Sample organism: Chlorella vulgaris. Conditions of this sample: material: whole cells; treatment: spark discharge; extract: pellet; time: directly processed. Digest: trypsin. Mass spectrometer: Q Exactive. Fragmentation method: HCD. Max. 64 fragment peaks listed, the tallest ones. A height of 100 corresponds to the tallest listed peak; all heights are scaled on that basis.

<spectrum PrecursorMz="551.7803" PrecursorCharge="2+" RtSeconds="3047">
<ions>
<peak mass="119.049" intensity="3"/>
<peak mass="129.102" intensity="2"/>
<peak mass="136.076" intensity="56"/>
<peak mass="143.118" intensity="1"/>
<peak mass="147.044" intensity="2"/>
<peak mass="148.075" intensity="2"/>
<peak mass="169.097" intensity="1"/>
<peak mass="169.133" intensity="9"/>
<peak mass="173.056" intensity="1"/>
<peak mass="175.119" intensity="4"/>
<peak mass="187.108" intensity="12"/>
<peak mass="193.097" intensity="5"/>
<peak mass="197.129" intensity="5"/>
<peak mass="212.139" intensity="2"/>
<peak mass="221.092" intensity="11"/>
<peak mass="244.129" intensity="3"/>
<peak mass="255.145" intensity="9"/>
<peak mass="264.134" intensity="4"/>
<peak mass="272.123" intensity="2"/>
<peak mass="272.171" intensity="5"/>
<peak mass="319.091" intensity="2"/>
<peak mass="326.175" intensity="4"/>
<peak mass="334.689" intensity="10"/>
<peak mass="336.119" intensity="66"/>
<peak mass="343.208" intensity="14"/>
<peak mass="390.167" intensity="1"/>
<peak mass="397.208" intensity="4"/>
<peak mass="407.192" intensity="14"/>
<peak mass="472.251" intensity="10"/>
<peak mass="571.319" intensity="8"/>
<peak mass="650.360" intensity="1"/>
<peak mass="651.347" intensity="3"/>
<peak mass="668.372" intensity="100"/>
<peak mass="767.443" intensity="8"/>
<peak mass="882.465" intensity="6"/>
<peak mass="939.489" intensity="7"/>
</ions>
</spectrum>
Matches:
* YGDVPVEAPR - 0.99
Formula: C49H75N13O16
Monoisotopic mass: 1101.5455 Da
Precursor error: +0.5 ppm
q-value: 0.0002
Protein's organism: Chlorella vulgaris
Order taken from the database: none
What each peak is: 136.076 [imm(Y)]; 169.097 [internal AP]; 169.133 [internal VP-28]; 173.056 [internal GD]; 175.119 [y1]; 193.097 [a2]; 197.129 [internal VP]; 221.092 [b2]; 255.145 [y2-17]; 272.123 [internal GDV]; 272.171 [y2]; 326.175 [y6-17^2+]; 334.689 [y6^2+]; 336.119 [b3]; 343.208 [y3]; 397.208 [internal PVEA]; 472.251 [y4]; 571.319 [y5]; 650.360 [y6-18]; 651.347 [y6-17]; 668.372 [y6]; 767.443 [y7]; 882.465 [y8]; 939.489 [y9]